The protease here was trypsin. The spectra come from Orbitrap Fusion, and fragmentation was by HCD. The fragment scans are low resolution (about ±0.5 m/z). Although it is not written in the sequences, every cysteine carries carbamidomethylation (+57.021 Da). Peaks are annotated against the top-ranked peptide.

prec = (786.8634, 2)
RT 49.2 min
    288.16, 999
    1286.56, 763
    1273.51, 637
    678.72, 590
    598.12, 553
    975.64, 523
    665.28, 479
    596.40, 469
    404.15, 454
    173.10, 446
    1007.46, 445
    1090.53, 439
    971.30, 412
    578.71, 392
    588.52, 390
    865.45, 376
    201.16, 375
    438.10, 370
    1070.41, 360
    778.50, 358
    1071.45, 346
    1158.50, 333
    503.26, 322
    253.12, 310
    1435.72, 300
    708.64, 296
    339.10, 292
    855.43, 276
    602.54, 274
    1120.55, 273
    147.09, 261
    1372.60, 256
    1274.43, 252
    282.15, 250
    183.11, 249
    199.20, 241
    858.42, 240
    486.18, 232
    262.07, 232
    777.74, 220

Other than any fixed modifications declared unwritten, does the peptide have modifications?
No, there is none to report.

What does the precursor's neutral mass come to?
1571.712 Da [(m/z − 1.00728) × 2].

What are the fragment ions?
m/z 147.09: y1
m/z 262.07: y2
m/z 404.15: y4
m/z 503.26: y5
m/z 975.64: y9
m/z 1090.53: y10
m/z 1435.72: y13
m/z 253.12: b2
m/z 598.12: b5
m/z 858.42: b7
m/z 971.30: b8
m/z 1070.41: b9
m/z 486.18: y5-NH3 or b8 2+
m/z 777.74: parent-H2O 2+

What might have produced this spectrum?
HDDDDPYLVVAADK
Assignment confidence: near certain, 99%
Competing matches: -

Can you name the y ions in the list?
y1, y2, y4, y5, y9, y10 and y13.

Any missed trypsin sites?
Zero.

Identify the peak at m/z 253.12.
m/z 253.12 is assigned as b2, that is, the first 2 residues (HD), charge 1+.